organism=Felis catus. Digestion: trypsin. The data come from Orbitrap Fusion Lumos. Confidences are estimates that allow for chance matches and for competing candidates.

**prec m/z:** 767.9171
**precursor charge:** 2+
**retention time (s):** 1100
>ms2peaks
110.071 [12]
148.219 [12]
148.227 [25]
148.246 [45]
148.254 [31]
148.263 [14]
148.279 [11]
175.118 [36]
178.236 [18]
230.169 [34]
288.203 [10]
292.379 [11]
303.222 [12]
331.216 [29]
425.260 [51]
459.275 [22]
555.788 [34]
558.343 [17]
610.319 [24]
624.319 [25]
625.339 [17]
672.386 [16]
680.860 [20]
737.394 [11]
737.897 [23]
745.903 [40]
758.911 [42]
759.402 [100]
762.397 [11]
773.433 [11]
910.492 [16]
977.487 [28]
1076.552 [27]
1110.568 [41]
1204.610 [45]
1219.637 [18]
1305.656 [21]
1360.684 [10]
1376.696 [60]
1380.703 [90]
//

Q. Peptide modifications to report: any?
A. Yes. Modification(s): a TMT 6/10/11-plex tag on the N-terminus.

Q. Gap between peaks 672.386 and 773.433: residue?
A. The distance between the peaks is 101.047, which fits the residue mass of threonine (T), 101.048.

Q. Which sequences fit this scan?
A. [TMT6plex]-TQVNTHAEHLR
Est. probability: 0.99

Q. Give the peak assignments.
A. immonium H 110.071 | y1 175.118 | cleaved tag 230.169 | y2 288.203 | a1 303.222 | b1 331.216 | y3 425.260 | b2 459.275 | b8²⁺ 555.788 | b3 558.343 | b9²⁺ 624.319 | y5 625.339 | b4 672.386 | b10²⁺ 680.860 | precursor-H2O²⁺ 758.911 | precursor-NH3²⁺ 759.402 | y6 762.397 | b5 773.433 | b6 910.492 | y8 977.487 | y9 1076.552 | b8 1110.568 | y10 1204.610